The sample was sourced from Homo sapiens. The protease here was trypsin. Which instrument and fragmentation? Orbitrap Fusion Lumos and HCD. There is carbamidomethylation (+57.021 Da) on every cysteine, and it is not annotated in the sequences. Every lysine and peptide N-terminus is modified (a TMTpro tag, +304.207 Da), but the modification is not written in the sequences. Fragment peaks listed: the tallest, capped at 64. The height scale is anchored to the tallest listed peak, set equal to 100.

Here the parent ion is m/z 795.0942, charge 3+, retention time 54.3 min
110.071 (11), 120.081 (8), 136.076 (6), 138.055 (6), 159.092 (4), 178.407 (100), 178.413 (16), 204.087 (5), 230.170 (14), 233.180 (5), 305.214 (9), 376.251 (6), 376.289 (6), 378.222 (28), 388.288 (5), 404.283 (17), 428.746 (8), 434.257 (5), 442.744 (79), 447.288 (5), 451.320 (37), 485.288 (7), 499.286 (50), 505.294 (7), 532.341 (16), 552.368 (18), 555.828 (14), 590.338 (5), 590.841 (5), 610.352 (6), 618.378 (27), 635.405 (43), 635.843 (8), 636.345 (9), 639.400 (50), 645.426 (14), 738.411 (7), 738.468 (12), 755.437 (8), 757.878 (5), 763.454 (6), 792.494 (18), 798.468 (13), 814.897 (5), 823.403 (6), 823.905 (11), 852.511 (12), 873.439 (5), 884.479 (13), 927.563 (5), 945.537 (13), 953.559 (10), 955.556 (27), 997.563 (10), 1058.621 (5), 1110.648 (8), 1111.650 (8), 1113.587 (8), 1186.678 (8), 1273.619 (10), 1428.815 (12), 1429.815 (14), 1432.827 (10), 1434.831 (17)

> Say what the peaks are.
451.320: y(1) +K
552.368: y(2) +T
639.400: y(3) +S
738.468: y(4) +V
852.511: y(5) +N
953.559: y(6) +T
1113.587: y(7) +C
1273.619: y(8) +C
434.257: b(1) +E
505.294: b(2) +A
618.378: b(3) +L
755.437: b(4) +H
378.222: b(4)²⁺
884.479: b(5) +E
442.744: b(5)²⁺
997.563: b(6) +L
499.286: b(6)²⁺
1110.648: b(7) +L
555.828: b(7)²⁺
635.843: b(8)²⁺ +C
823.403: b(11)²⁺ +CTN
814.897: b(11)-NH3²⁺
110.071: imm. H
305.214: tag ion
636.345: b(8)²⁺ 13C
823.905: b(11)²⁺ 13C
1111.650: b(7) 13C

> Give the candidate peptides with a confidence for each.
EALHELLCCTNVSTK
How sure: 99%
Could also be: none close

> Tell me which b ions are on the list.
b1, b2, b3, b4, b5, b6, b7, b8 and b11.

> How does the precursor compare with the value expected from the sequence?
The theoretical m/z is 795.0917, which gives an error of +3.2 ppm.